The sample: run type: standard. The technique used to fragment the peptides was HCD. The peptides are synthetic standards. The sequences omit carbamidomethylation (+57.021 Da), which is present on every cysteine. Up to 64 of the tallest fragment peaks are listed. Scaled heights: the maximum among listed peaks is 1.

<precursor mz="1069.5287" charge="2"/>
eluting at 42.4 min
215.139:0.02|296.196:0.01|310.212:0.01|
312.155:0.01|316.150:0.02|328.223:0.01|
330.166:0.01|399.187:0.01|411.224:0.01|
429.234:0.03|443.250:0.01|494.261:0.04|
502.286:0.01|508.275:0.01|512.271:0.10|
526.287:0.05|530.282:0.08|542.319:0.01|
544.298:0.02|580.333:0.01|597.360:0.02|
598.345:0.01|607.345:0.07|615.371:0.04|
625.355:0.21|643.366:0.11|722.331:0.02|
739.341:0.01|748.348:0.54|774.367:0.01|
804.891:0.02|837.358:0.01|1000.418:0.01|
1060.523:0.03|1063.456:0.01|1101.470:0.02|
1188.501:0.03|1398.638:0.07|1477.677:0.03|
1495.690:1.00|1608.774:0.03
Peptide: LTVDTLPPLSTYDSSDTNAK (confident)
Theoretical neutral mass: 2137.0427 Da; Precursor error: +0.1 ppm; Matched intensity: 89%; Bonds covered: 10 of 19; Observed mass: 2137.043 Da
Marked peaks: 215.14 b2; 296.20 b3-H2O; 312.16 int(DTL-H2O); 316.15 int(TVD); 330.17 int(DTL); 411.22 b4-H2O; 429.23 b4; 502.29 a5; 512.27 b5-H2O; 530.28 b5; 615.37 a6; 625.36 b6-H2O; 643.37 b6; 722.33 y7; 739.34 y14-H2O²⁺; 748.35 y14²⁺; 804.89 y15²⁺; 837.36 y8; 1000.42 y9; 1060.52 prec-H2O²⁺; 1101.47 y10; 1188.50 y11; 1398.64 y13; 1477.68 y14-H2O; 1495.69 y14; 1608.77 y15